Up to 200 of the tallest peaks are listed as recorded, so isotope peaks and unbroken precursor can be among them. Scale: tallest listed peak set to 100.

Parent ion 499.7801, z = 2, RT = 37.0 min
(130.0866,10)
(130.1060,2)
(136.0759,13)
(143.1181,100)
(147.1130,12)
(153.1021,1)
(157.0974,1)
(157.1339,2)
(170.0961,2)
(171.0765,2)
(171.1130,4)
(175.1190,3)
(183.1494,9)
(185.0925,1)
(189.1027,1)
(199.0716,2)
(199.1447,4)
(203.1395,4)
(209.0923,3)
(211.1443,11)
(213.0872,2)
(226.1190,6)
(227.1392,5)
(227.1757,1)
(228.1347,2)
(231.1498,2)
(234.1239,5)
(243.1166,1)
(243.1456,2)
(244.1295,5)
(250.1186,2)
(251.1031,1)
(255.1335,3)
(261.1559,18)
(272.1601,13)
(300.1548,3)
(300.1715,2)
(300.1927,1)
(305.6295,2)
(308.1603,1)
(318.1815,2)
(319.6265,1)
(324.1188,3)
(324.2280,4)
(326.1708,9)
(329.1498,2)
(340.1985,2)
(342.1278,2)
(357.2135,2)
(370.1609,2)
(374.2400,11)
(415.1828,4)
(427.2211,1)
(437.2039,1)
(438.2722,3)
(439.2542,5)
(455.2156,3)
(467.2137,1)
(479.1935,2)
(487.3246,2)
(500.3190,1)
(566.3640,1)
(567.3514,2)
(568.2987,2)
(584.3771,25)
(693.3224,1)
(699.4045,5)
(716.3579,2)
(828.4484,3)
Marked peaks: 147.11 (y1 +K) | 261.16 (y2 +N) | 374.24 (y3 +L) | 487.32 (y4 +L) | 584.38 (y5 +P) | 699.40 (y6 +D) | 828.45 (y7 +E) | 171.11 (b1 +[Carbamidomethyl]-L) | 300.15 (b2 +E) | 415.18 (b3 +D) | 130.09 (y1-17) | 243.15 (y2-18) | 244.13 (y2-17) | 357.21 (y3-17) | 567.35 (y5-17) | 143.12 (a1) | 272.16 (a2) | 183.15 (internal-PL-28) | 185.09 (internal-DP-28) | 211.14 (internal-PL) | 213.09 (internal-DP) | 227.18 (internal-LL) | 228.13 (internal-LN) | 324.12 (internal-EDP-18) | 324.23 (internal-PLL) | 326.17 (internal-DPL) | 342.13 (internal-EDP) | 438.27 (internal-PLLN) | 439.25 (internal-DPLL) | 455.22 (internal-EDPL)
Proposed peptide: [Carbamidomethyl]-LEDPLLNK
Conf.: 0.90
Elemental formula: C44H75N11O15 | Calculated mass: 997.5444 Da | Precursor error: +1.2 ppm | Source protein: Complement C3 (C3, A0A9L0RG95) | Species: Equus caballus | Precursor neutral mass: 997.546 Da | Residues whose order the peaks leave open: none

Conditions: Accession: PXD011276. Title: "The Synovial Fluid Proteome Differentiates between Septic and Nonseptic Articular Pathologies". Sample from Equus caballus. The sample: material: synovial fluid; health: osteochondrosis; extract: ProteoMiner low-abundance protein enrichment, on-bead tryptic digest. Digestion was done with trypsin. The measurements were made on Q Exactive.